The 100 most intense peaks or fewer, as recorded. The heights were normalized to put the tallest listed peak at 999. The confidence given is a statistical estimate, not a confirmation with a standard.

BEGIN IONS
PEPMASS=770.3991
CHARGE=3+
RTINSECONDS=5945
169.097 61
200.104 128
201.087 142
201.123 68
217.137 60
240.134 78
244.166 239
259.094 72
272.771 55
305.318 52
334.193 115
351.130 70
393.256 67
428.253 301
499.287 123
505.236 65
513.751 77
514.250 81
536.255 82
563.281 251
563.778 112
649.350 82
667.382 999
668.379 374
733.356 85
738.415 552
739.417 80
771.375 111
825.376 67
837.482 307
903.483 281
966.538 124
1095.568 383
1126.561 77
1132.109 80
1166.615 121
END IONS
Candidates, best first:
  AQGEASNLATTVAEEVAPAAPSPK, probability 90%
Modifications: none
Formula: C98H161N27O37
Bond coverage: 10 of 23
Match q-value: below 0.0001
Protein match: Armadillo repeat-containing X-linked protein 2 (Armcx2, Q6A058)
Species: Mus musculus
Neutral mass: 2308.175 Da
Order not shown by the fragments: A1-Q2, G3-V12, P18-A19, P21-S22, P23-K24
Fragment matches:
169.097  int. AP
200.104  b2
201.087  int. EA
201.123  int. TV
240.134  int. APA
244.166  y2
259.094  int. EE
334.193  y7 2+
428.253  y4
499.287  y5
667.382  y7
738.415  y8
739.417  y8 isotope
825.376  b9-NH3
837.482  y9
966.538  y10
1095.568  y11
1126.561  b12-NH3
1166.615  y12

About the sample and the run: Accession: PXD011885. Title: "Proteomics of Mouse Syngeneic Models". Taxon: Mus musculus. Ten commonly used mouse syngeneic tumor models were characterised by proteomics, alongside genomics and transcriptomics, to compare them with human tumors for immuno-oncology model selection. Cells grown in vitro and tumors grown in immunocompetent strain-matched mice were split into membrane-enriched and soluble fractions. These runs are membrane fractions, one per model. Experimental condition: strain: F9; tumor type: teratocarcinoma; extract: membrane-enriched fraction. Peptides were produced with trypsin as the protease. Fragmentation by HCD; spectra measured on Q Exactive.